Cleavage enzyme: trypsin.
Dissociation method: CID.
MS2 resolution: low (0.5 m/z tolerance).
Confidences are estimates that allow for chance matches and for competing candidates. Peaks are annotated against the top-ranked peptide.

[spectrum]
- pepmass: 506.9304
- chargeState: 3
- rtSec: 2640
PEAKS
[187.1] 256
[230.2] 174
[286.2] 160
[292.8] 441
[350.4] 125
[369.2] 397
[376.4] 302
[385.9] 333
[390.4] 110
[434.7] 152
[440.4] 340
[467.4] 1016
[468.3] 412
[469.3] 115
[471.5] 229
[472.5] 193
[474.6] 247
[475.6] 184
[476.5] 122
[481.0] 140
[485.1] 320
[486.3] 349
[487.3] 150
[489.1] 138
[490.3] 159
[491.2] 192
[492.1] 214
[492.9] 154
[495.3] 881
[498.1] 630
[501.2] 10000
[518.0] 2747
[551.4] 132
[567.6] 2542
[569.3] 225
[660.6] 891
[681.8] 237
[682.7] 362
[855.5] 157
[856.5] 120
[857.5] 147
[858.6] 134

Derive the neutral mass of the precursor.
The m/z less the proton mass (1.00728), all multiplied by 3, is 1517.769 Da.

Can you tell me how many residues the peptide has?
Residue count: 12.

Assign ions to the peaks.
376.4 = y1 +K[TMT6plex], 292.8 = y3(2+) +AH, 467.4 = y6(2+) +YAD, 518.0 = y7(2+) +T, 567.6 = y8(2+) +V, 660.6 = y10(2+) +GE, 485.1 = b5, 369.2 = b4-NH3, 501.2 = prec-H2O(3+)

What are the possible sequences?
QAGEVTYADAHK[TMT6plex] (confident)

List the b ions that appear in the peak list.
b5.